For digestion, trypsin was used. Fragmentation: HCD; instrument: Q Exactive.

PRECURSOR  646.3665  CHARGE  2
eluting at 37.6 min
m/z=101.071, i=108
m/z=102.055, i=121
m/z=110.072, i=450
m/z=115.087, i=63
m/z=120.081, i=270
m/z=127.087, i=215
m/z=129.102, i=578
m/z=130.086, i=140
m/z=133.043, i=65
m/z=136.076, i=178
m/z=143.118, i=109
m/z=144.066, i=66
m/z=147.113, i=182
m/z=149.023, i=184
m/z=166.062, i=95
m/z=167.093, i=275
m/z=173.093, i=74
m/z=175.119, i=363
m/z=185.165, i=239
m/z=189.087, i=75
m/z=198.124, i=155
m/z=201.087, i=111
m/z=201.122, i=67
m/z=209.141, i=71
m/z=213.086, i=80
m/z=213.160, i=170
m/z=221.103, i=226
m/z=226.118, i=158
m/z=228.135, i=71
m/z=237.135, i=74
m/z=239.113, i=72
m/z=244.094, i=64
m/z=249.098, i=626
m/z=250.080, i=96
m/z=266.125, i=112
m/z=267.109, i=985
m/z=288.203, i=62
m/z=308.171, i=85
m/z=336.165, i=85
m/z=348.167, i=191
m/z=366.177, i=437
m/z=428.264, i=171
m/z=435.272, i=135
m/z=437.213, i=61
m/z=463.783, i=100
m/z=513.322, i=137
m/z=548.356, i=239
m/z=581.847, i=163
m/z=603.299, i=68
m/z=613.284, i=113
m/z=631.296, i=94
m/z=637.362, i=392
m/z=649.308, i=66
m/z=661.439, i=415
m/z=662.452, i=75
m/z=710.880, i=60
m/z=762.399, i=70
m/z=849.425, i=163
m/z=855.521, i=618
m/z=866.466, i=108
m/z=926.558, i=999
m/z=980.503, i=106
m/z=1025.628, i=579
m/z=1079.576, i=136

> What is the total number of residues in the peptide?
It contains 10 residues.

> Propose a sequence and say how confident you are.
EHVAH[+57.0215]LLFLR, probable, 90%

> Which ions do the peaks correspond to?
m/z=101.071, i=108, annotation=unknown
m/z=102.055, i=121, annotation=a1
m/z=110.072, i=450, annotation=imm(H)
m/z=115.087, i=63, annotation=unknown
m/z=120.081, i=270, annotation=imm(F)
m/z=127.087, i=215, annotation=unknown
m/z=129.102, i=578, annotation=unknown
m/z=130.086, i=140, annotation=unknown
m/z=133.043, i=65, annotation=unknown
m/z=136.076, i=178, annotation=unknown
m/z=143.118, i=109, annotation=unknown
m/z=144.066, i=66, annotation=unknown
m/z=147.113, i=182, annotation=unknown
m/z=149.023, i=184, annotation=unknown
m/z=166.062, i=95, annotation=unknown
m/z=167.093, i=275, annotation=unknown
m/z=173.093, i=74, annotation=unknown
m/z=175.119, i=363, annotation=y1
m/z=185.165, i=239, annotation=unknown
m/z=189.087, i=75, annotation=unknown
m/z=198.124, i=155, annotation=unknown
m/z=201.087, i=111, annotation=unknown
m/z=201.122, i=67, annotation=unknown
m/z=209.141, i=71, annotation=internal HV-CO
m/z=213.086, i=80, annotation=unknown
m/z=213.160, i=170, annotation=unknown
m/z=221.103, i=226, annotation=unknown
m/z=226.118, i=158, annotation=unknown
m/z=228.135, i=71, annotation=unknown
m/z=237.135, i=74, annotation=internal HV
m/z=239.113, i=72, annotation=a2
m/z=244.094, i=64, annotation=unknown
m/z=249.098, i=626, annotation=b2-H2O
m/z=250.080, i=96, annotation=unknown
m/z=266.125, i=112, annotation=internal AH[+57.0215]
m/z=267.109, i=985, annotation=b2
m/z=288.203, i=62, annotation=y2
m/z=308.171, i=85, annotation=internal H[+57.0215]L
m/z=336.165, i=85, annotation=unknown
m/z=348.167, i=191, annotation=b3-H2O
m/z=366.177, i=437, annotation=b3
m/z=428.264, i=171, annotation=y6++
m/z=435.272, i=135, annotation=y3
m/z=437.213, i=61, annotation=b4
m/z=463.783, i=100, annotation=y7++
m/z=513.322, i=137, annotation=y8++
m/z=548.356, i=239, annotation=y4
m/z=581.847, i=163, annotation=y9++
m/z=603.299, i=68, annotation=a5
m/z=613.284, i=113, annotation=b5-H2O
m/z=631.296, i=94, annotation=b5
m/z=637.362, i=392, annotation=precursor-H2O++
m/z=649.308, i=66, annotation=unknown
m/z=661.439, i=415, annotation=y5
m/z=662.452, i=75, annotation=unknown
m/z=710.880, i=60, annotation=unknown
m/z=762.399, i=70, annotation=unknown
m/z=849.425, i=163, annotation=unknown
m/z=855.521, i=618, annotation=y6
m/z=866.466, i=108, annotation=unknown
m/z=926.558, i=999, annotation=y7
m/z=980.503, i=106, annotation=unknown
m/z=1025.628, i=579, annotation=y8
m/z=1079.576, i=136, annotation=unknown

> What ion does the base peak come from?
mz=926.558; ion=y7; description=the last 7 residues (AHLLFLR), charge 1+

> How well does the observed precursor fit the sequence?
With a calculated m/z of 646.3671, the error comes to -1.0 ppm.